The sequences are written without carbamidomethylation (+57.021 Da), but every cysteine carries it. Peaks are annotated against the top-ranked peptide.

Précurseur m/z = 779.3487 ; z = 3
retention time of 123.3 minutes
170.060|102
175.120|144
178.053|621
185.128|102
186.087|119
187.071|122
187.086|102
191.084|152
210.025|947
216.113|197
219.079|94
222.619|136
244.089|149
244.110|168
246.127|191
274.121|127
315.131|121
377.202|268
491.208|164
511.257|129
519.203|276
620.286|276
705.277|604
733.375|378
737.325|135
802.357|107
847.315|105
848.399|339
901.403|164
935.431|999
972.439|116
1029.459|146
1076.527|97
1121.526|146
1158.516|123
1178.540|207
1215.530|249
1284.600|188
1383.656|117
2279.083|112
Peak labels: y3 +TEK 377.202; y5 +NE 620.286; y6 +L 733.375; y7 +D 848.399; y8 +S 935.431; y9 +W 1121.526; y10 +G 1178.540; b2 +SM 219.079; b4 +YH 519.203; b5 +W 705.277; b7 +PV 901.403; b8 +A 972.439; b9 +G 1029.459; b10 +E 1158.516; b11 +G 1215.530; a2 191.084; a4 491.208; int. GE 187.071; int. AGEG 315.131
Peptide candidates: {"SMYHWPVAGEGWSDLNETEK": "99%"}
Molecular formula: C104H146N26O34S | Calculated mass: 2335.0215 Da | Error: +1.2 ppm | Bonds covered: 13 of 19 | Measured neutral mass: 2335.024 Da

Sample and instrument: Species listed for the study: Leishmania tarentolae and Trypanosoma cruzi cruzi. Peptides were produced with trypsin as the protease. Acquisition details: instrument Q Exactive, fragmentation HCD.